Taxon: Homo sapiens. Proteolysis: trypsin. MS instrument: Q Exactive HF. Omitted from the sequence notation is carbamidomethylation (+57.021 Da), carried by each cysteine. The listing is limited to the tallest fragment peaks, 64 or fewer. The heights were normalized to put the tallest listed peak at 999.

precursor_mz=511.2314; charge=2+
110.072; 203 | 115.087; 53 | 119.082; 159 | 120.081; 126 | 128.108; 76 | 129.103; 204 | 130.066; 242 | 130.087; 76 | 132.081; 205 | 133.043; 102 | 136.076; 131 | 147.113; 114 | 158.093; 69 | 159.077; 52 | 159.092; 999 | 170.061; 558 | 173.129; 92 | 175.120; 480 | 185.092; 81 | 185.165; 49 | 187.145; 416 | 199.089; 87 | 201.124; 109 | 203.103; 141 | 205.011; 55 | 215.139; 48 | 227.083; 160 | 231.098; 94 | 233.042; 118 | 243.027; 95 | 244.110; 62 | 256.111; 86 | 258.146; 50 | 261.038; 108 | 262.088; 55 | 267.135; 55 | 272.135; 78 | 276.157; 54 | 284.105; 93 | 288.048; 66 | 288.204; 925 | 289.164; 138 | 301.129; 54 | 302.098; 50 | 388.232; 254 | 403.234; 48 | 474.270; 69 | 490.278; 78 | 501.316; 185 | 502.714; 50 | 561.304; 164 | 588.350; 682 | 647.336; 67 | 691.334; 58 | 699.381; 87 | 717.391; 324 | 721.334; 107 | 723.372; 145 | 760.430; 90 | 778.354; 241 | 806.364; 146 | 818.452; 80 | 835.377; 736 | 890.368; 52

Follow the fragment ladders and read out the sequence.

The precursor at m/z 511.2314, charge 2+, has a neutral mass of 1020.448 Da.

With water plus a proton (19.018) as the starting point, the y ladder from the C-terminus reads:
y1 175.120: +156.102 = R
y2 288.204: +113.084 = L/I
y3 403.234: +115.030 = D
y4 474.270: +71.036 = A
y5 561.304: +87.034 = S
y6 721.334: +160.030 = C(+57.02)
y7 778.354: +57.020 = G
y8 835.377: +57.023 = G
Intact peptide (MH+) less the final y ion: 186.08 = W

b series | from N-terminus | start H+ (1.007):
b2 244.110: +243.103 = a gap that may be D + K, or D + Q, or E + N, or G + W (this step gives no order)
b3 301.129: +57.019 = G

The peptide WGGCSADIR is the match, with a theoretical mass of 1020.445 Da. The ladders do not distinguish L from I.

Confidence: 0.99
Marked peaks:
133.043 → imm C(cam)
158.093 → y1-NH3
159.092 → imm W
175.120 → y1
244.110 → b2
288.204 → y2
301.129 → b3
403.234 → y3
474.270 → y4
502.714 → parent-NH3++
561.304 → y5
721.334 → y6
778.354 → y7
835.377 → y8